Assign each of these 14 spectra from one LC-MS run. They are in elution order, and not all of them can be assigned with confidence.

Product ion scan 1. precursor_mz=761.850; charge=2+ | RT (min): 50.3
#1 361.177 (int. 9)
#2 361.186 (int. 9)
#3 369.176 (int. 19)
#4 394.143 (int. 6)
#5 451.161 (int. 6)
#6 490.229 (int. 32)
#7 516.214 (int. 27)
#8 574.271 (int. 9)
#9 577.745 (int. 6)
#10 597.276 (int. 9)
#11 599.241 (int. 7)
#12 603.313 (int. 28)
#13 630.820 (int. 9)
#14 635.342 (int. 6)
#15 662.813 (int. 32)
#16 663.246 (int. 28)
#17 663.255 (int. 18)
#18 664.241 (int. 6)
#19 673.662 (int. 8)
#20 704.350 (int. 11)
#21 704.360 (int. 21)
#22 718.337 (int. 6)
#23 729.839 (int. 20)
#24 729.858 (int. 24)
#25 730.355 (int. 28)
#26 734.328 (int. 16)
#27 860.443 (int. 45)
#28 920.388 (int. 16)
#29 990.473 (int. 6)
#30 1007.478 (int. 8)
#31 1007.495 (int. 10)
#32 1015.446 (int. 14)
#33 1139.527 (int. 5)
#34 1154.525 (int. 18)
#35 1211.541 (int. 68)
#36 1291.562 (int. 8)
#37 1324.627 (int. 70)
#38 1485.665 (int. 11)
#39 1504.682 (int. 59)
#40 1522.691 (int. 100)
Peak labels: y3 +EGR at 361.186, y4 +E at 490.229, y5 +L at 603.313, y6 +T at 704.360, y8 +VG at 860.443, y9 +M(+15.99) at 1007.478, b5 at 516.214, b6 +M(+15.99) at 663.246, b9 +VGT at 920.388, b12 +LEE at 1291.562, y9-NH3 at 990.473, prec at 1522.691
Best match: (+27.99)-GELGMM(+15.99)VGTLEEGR (confidence 80%)

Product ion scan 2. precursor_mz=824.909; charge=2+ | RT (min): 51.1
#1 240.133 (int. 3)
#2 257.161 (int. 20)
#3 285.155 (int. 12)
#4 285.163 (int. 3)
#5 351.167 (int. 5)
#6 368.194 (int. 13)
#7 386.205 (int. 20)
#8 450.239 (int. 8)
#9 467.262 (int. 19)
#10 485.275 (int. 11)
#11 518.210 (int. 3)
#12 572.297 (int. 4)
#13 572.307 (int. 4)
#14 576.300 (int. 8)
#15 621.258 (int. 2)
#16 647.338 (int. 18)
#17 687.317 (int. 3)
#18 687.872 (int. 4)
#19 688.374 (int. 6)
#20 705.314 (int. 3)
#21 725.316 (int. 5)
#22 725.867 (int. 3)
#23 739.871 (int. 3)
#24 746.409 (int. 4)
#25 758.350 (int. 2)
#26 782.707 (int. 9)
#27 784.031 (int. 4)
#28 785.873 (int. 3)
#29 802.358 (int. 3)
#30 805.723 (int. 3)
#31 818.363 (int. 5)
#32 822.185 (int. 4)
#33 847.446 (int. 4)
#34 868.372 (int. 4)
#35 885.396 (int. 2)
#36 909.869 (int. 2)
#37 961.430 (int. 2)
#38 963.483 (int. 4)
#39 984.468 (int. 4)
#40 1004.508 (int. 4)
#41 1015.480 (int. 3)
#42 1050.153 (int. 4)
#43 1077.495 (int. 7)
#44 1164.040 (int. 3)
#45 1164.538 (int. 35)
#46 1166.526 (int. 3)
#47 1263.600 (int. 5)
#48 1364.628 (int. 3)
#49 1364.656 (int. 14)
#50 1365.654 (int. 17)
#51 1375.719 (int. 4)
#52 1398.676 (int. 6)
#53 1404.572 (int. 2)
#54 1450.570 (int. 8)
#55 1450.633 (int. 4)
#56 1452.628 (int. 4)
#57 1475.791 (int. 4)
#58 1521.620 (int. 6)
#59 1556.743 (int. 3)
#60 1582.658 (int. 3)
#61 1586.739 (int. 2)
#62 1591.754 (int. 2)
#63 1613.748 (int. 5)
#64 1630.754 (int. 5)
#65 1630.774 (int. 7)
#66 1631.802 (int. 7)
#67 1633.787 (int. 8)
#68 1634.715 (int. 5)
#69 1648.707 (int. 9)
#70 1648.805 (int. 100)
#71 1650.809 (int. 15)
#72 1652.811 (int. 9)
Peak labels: y5 at 576.300, y6 +A at 647.338, y7 +V at 746.409, y8 +T at 847.446, y10 +DD at 1077.495, y11 +S at 1164.538, y12 +V at 1263.600, y13 +T at 1364.656, b2 +(+57.02)-NI at 285.155, b3 +T at 386.205, b4 +V at 485.275, b5 +S at 572.307, b7 +DD at 802.358, b3-H2O at 368.194, b4-H2O at 467.262, b8-H2O at 885.396, b9-H2O at 984.468, a2 at 257.161, prec at 1648.805, y13 isotope at 1365.654
Best match: (+57.02)-NITVSDDTVANTVDK (confidence 70%)

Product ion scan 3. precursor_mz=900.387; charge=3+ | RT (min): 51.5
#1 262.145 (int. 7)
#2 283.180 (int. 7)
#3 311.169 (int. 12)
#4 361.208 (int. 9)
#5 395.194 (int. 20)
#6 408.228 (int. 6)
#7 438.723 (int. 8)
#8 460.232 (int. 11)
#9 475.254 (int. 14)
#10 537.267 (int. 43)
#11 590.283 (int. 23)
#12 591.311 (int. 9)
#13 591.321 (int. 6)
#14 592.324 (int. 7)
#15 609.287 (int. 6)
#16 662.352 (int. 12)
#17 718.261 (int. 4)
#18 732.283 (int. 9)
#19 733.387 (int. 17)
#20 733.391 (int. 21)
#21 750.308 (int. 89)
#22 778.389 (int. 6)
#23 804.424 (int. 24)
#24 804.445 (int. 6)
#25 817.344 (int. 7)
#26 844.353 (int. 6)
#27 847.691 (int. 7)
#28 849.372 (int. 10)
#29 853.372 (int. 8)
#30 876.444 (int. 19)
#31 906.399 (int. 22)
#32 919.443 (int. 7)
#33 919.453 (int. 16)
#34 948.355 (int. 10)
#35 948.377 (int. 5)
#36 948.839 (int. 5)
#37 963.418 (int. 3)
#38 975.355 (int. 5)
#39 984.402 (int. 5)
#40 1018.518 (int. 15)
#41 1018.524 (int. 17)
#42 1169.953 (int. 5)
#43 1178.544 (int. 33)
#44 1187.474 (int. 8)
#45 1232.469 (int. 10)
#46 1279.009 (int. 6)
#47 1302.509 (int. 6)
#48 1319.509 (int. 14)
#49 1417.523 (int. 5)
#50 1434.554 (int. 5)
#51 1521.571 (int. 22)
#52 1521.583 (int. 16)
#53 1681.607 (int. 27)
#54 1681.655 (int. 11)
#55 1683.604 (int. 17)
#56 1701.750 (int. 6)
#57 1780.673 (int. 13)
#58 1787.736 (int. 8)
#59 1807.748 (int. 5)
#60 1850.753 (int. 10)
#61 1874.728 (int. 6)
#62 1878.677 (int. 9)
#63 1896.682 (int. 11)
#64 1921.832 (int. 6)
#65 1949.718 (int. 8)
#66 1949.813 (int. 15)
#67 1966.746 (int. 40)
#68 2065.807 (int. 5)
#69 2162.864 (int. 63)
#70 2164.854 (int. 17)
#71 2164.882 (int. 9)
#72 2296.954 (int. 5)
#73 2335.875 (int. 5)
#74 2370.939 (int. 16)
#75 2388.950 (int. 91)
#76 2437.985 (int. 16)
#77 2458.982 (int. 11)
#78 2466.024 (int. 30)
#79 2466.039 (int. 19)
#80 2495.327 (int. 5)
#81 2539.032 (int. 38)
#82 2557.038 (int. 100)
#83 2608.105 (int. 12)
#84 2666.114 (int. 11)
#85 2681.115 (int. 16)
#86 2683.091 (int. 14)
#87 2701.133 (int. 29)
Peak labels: y3 +VDK at 361.208, y4 +N at 475.254, y5 +D at 590.283, y6 +C(+57.02) at 750.308, y7 +V at 849.372, y8 +G at 906.399, y11 +D(-18.01)ND at 1232.469, y12 +S at 1319.509, y13 +D at 1434.554, y14 +S at 1521.571, y15 +C(+57.02) at 1681.607, y16 +V at 1780.673, y17++ +D at 948.355, y18 +A at 1966.746, y19 +V at 2065.807, y20 +P at 2162.864, y22 +PE at 2388.950, y24 +PA at 2557.038, y24++ at 1279.009, b4 at 311.169, b5 +P at 408.228, b6 +E at 537.267, b8 +PV at 733.387, b9 +A at 804.424, b10 +D at 919.453, b11 +V at 1018.518, b12 +C(+57.02) at 1178.544, b19 at 1850.753, b20 +V at 1949.813, b24 at 2437.985, y13-NH3 at 1417.523, y17-NH3 at 1878.677, y18-NH3 at 1949.718, y18-NH3++ at 975.355, y22-H2O at 2370.939, y24-H2O at 2539.032, a20 at 1921.832, int. PAPE at 395.194, int. PAPEPV at 591.311, int. PEPVAD at 609.287
Best match: AAPAPEPVADVC(+57.02)SDSD(-18.01)NDGVC(+57.02)DNVDK (confidence 40%); alternatively AAPAPEPVADVC(+57.02)SDSDND(-18.01)GVC(+57.02)DNVDK (confidence 40%); alternatively AAPAPEPVADVC(+57.02)SDS(-18.01)DNDGVC(+57.02)DNVDK (confidence 10%)
The site of the modification is ambiguous.

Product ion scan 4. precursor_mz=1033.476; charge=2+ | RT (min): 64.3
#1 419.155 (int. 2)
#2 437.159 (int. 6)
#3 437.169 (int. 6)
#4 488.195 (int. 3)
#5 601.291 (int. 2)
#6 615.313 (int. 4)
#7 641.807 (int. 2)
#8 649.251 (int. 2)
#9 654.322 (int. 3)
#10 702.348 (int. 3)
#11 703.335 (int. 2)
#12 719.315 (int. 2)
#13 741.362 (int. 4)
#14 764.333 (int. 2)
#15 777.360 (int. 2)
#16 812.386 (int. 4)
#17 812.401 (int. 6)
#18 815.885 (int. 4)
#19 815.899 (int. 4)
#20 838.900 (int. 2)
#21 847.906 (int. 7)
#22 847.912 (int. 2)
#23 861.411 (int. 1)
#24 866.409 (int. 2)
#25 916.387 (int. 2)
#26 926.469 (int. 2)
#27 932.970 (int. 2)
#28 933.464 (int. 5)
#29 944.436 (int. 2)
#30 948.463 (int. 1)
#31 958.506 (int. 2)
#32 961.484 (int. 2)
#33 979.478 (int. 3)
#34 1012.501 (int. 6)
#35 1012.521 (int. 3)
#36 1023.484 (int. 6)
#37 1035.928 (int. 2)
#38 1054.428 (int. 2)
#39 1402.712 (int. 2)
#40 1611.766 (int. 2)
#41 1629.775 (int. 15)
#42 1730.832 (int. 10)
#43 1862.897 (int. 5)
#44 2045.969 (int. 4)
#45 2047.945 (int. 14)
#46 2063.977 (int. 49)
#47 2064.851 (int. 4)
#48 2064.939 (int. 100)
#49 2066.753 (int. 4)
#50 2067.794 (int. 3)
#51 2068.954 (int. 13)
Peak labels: y6 at 654.322, y7 +S at 741.362, y8 +A at 812.386, y10 +SL at 1012.501, y15 at 1629.775, y16 +T at 1730.832, b4 at 437.169, b6 +PD at 649.251, b9 +YEI at 1054.428, y15-H2O at 1611.766, b4-H2O at 419.155
Best match: DGYTPDYEISLASN(-17.03)NPQAK (confidence 15%); alternatively DGYTPDYEISLASNN(-17.03)PQAK (confidence 15%); alternatively DGYTPDYEISLASNNPQ(-17.03)AK (confidence 5%)
The site of the modification is ambiguous.

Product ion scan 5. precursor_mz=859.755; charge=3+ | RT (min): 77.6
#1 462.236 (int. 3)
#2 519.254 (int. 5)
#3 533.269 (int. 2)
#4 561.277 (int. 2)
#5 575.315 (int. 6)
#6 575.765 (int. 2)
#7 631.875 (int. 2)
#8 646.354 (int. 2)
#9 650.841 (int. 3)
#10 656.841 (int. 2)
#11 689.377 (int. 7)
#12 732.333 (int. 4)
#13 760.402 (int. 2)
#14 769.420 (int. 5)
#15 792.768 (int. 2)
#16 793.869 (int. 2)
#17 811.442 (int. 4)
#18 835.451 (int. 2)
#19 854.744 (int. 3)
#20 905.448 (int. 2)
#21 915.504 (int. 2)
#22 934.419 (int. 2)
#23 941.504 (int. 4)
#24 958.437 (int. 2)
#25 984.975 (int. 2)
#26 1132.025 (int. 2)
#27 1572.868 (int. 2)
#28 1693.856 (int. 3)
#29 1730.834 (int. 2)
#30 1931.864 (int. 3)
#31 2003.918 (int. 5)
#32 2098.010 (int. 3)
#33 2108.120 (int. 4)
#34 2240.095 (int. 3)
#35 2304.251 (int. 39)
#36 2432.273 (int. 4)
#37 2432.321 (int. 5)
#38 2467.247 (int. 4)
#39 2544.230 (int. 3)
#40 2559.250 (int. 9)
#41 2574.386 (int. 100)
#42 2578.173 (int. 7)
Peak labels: y4 at 519.254, y8 at 934.419, y12++ at 732.333, y15 +GPL at 1730.834, y17 +NS at 1931.864, b4 at 462.236, b5 +I at 575.315, b6 +A at 646.354, b7 +N at 760.402, y19-H2O at 2098.010
Best match: NLAYIANSGPLWQNTTADQPGW(+31.99)K (confidence 25%)

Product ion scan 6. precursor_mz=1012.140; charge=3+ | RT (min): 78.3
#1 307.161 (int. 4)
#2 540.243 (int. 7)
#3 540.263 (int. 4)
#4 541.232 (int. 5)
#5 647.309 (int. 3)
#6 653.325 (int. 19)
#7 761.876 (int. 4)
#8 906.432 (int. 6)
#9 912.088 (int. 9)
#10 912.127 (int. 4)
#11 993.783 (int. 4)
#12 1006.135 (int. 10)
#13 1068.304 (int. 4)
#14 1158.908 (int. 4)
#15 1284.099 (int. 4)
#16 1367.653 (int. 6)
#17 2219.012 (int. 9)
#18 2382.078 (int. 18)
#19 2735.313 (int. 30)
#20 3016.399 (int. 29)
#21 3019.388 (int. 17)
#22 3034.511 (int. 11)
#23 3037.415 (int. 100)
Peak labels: y19 at 2219.012, y20 +Y at 2382.078, y24++ at 1367.653, b7 at 540.243, b8 +I at 653.325, prec-H2O+++ at 1006.135
Best match: GGGEPAAIYFDNSQTGWYLGM(+15.99)DKDGQLK (confidence 30%); alternatively GGGEPAAIYFDNSQTGW(+15.99)YLGMDKDGQLK (confidence 5%)
The site of the modification is ambiguous.

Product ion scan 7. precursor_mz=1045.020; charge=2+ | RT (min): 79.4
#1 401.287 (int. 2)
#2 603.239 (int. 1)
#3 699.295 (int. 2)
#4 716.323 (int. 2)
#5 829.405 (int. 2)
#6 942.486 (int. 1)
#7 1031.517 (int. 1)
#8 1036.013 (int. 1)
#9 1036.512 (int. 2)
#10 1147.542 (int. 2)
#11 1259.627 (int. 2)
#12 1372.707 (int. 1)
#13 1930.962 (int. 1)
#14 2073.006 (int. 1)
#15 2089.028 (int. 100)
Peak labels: y3 +ILR at 401.287, y9 at 1031.517, y11 +LD at 1259.627, y12 +L at 1372.707, b6 at 603.239, b7 +I at 716.323, b8 +L at 829.405, b9 +L at 942.486, b7-NH3 at 699.295, prec-NH3++ at 1036.013, prec-NH3++ isotope at 1036.512
Best match: TGTNNDILLDDNGNMVILR via the M+1 peak (confidence 85%)
Modified residues: none; Formula: C86H146N26O32S; From protein: Phage protein (A0A6M4B7L0); Protein positions: 8-26

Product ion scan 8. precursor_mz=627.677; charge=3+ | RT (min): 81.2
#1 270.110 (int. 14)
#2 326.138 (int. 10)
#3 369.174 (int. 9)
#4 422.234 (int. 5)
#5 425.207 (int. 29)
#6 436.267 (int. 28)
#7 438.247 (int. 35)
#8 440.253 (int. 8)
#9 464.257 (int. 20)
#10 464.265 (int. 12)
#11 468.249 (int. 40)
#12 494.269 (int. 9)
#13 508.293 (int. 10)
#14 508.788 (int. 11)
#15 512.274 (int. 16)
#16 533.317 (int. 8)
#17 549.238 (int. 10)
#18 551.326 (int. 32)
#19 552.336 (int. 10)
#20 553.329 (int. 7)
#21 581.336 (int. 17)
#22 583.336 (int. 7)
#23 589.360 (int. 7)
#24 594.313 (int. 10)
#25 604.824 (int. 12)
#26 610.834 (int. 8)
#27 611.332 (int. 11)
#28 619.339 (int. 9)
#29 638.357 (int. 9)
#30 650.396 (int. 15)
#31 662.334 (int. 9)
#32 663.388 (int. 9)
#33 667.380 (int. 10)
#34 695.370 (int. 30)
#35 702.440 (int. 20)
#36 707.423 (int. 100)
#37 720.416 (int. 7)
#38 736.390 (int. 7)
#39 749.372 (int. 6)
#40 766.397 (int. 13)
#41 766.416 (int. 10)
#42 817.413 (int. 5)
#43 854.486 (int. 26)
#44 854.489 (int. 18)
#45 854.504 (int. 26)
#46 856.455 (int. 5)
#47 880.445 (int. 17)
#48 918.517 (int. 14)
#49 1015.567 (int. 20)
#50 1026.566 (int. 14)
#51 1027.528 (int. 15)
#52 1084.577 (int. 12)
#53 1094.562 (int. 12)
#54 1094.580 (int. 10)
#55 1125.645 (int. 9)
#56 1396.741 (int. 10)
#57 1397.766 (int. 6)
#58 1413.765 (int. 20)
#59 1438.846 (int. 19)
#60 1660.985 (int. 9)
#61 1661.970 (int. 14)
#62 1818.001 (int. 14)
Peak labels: y4 at 438.247, y5 +L at 551.326, y6 +V at 650.396, y7 +G at 707.423, y8 +F at 854.489, y14 at 1413.765, b3 +AS(-18.01)E at 270.110, b4 +V at 369.174, b5 +V at 468.249, b6 +I at 581.336, b7 +G at 638.357, b8 +G at 695.370, b9 +A at 766.416, b10 +N at 880.445, b11 +F at 1027.528, y14-NH3 at 1396.741, a5 at 440.253, a8 at 667.380
Best match: AS(-18.01)EVVIGGANFFGVLGHPK (confidence 55%); alternatively ASE(-18.01)VVIGGANFFGVLGHPK (confidence 30%)
The site of the modification is ambiguous.
From protein: Virion protein (A0A6M4B7P5); Protein positions: 74-92

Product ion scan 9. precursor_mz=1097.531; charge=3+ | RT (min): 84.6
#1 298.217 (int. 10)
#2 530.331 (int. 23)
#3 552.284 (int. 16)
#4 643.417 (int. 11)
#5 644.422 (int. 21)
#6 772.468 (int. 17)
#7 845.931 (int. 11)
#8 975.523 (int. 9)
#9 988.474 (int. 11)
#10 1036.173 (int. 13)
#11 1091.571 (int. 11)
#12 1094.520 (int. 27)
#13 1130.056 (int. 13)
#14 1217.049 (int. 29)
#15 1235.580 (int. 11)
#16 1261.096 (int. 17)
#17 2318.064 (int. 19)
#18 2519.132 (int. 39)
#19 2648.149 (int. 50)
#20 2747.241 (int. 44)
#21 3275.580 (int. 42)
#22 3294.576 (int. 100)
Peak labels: nothing assigned
Best match: no confident match

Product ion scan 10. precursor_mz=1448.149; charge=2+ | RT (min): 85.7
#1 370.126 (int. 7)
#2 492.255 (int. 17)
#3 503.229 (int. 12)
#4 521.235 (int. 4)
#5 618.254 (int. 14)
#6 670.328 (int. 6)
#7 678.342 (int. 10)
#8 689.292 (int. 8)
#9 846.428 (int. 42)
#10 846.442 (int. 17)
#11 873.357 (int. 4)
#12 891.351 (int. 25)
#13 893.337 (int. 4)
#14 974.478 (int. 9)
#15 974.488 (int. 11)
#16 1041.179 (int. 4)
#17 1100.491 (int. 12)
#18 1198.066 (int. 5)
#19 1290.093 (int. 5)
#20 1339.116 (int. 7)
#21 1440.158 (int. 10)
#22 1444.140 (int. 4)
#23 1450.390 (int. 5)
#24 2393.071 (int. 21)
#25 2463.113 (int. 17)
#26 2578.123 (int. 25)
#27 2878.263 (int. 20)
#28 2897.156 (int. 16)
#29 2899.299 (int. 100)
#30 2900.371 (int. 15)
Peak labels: y4 at 492.255, y5 +W at 678.342, y7 +PA at 846.428, y8 +Q at 974.488, y21 at 2393.071, y24++ +VNA at 1339.116, b5 at 503.229, b6 +N(+0.98) at 618.254, b7 +A at 689.292, b9 +SD at 891.351
Best match: SMVNAN(+0.98)ASDPLSSTTWEEQPAWSVMR (confidence 85%)
Modified residues: deamidation on N6; Formula: C123H187N33O44S2; From protein: Tail fiber protein (A0AB39AI84); Protein positions: 108-133

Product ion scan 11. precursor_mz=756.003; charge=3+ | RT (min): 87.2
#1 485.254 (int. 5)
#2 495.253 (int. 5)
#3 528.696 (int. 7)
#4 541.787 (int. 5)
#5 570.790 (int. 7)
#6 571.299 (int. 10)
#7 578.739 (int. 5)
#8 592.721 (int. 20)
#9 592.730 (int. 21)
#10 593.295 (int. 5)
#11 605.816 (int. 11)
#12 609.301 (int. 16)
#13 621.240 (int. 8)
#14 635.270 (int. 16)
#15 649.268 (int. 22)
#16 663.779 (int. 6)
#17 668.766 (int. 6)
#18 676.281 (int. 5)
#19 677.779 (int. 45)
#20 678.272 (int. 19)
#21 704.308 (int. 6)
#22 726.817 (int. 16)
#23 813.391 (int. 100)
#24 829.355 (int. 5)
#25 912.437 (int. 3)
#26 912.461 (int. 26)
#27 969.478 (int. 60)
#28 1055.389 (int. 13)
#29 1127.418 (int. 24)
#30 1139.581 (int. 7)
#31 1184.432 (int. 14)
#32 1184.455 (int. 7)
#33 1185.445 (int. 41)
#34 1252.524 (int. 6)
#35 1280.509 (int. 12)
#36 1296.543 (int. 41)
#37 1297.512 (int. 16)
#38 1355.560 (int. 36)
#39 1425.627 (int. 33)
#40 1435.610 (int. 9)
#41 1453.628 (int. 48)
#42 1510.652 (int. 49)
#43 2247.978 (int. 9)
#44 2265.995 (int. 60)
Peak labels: y5 at 495.253, y6 +N at 609.301, y8 +GF at 813.391, y9 +V at 912.461, y10 +G at 969.478, y11++ +L at 541.787, y12 +G at 1139.581, y13++ +A at 605.816, b9++ at 528.696, b10 +A at 1127.418, b11 +G at 1184.432, b11++ at 592.721, b12 +L at 1297.512, b12++ at 649.268, b13++ +G at 677.779, b14 +V at 1453.628, b15 +G at 1510.652, b16++ +F at 829.355, y18-H2O++ at 912.437, b12-NH3 at 1280.509, b13-H2O++ at 668.766, b14-H2O at 1435.610, a14 at 1425.627, prec at 2265.995
Best match: DN(+0.98)GHQGEWMAGLGVGFNFGGSK (confidence 75%)

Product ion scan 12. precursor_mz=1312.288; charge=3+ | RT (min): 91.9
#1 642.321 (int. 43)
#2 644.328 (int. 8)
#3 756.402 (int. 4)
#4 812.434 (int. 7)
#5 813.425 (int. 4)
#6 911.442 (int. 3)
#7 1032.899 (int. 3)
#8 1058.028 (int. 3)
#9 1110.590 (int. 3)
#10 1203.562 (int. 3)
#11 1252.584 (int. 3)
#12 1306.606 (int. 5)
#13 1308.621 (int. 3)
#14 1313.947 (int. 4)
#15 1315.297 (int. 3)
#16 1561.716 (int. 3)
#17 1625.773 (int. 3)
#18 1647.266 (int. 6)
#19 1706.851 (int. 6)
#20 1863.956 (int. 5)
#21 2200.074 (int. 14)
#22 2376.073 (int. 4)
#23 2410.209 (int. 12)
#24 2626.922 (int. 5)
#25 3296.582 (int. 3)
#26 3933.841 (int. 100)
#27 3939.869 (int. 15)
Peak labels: y6 at 642.321, y8 +GL at 812.434, y11 +GQL at 1110.590, y16 at 1706.851, y21 at 2200.074, y23 +PI at 2410.209, b11 at 1308.621, b21 at 2376.073, b22++ +Q at 1252.584, b30++ at 1647.266, prec-NH3+++ at 1306.606
Best match: KID(+14.02)ENGYMTIEGC(+57.02)PISSYGVFQYSAGQLGLPGDPTR (confidence 15%); alternatively KIDE(+14.02)NGYMTIEGC(+57.02)PISSYGVFQYSAGQLGLPGDPTR (confidence 10%); alternatively KIDENGYMTIE(+14.02)GC(+57.02)PISSYGVFQYSAGQLGLPGDPTR (confidence 10%)
The site of the modification is ambiguous.

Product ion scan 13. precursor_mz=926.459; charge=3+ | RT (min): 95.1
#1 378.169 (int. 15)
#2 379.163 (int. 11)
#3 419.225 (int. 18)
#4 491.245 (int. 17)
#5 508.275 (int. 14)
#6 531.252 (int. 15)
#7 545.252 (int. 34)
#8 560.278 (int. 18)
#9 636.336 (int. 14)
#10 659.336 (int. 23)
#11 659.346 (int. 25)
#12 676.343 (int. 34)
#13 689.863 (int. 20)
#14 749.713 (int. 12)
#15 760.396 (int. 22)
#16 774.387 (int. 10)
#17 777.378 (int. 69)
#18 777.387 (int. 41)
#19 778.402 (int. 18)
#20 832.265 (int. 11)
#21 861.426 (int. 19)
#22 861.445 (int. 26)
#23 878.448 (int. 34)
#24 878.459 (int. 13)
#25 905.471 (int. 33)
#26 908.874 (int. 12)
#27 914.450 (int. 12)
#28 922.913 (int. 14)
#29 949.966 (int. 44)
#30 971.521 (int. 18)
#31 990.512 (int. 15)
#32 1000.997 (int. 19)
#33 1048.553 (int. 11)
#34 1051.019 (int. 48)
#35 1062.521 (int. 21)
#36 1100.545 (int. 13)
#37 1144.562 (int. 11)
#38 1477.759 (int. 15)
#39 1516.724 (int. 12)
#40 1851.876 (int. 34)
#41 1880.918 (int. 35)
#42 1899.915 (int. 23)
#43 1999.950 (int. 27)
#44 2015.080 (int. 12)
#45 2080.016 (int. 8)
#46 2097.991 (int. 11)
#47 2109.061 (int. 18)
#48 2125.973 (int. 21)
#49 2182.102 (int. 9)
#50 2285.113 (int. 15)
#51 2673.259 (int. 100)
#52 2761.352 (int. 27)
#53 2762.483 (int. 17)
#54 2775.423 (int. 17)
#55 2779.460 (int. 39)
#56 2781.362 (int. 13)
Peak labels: y4 at 508.275, y5 +Q at 636.336, y7 +IE at 878.459, y16++ at 949.966, y17 +T at 1999.950, y18++ +T at 1051.019, y19++ +V at 1100.545, b3 +VDY at 378.169, b4 +L at 491.245, b7 +SVT at 778.402, b17 at 1899.915, y8-H2O at 1062.521, y16-H2O at 1880.918, y19-H2O at 2182.102, b5-H2O at 560.278, b6-H2O at 659.336, b7-H2O at 760.396, b8-H2O at 861.426, b14-H2O at 1477.759
Best match: VDYLSVTTPYGISVSDW(+15.99)IEQTYPK (confidence 40%)

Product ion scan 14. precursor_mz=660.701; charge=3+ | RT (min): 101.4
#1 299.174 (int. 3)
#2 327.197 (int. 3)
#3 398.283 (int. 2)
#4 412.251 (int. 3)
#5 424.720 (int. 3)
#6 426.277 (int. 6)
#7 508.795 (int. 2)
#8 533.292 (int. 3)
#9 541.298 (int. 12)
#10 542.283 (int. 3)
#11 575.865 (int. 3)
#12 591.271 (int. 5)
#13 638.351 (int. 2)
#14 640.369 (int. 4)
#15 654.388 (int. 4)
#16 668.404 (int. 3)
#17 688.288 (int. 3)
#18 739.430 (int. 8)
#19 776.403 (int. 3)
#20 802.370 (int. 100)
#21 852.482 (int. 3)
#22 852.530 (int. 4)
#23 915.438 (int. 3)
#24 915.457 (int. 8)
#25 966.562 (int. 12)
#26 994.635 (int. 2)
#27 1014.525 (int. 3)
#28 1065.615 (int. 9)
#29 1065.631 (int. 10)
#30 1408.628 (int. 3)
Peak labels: nothing assigned
Best match: no reliable match

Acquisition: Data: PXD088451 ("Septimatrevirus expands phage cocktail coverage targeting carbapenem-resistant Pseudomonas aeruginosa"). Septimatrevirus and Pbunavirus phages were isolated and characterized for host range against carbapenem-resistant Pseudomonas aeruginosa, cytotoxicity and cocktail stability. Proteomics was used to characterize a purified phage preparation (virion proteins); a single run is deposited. Proteins extracted in SDT buffer at 95°C, FASP digestion with trypsin, peptides extracted with formic acid/acetonitrile into PEG-preloaded vials; nanoLC (RSLC, 2-column, 108 min) DDA on timsTOF HT. Digestion: trypsin. The instrument was timsTOF HT.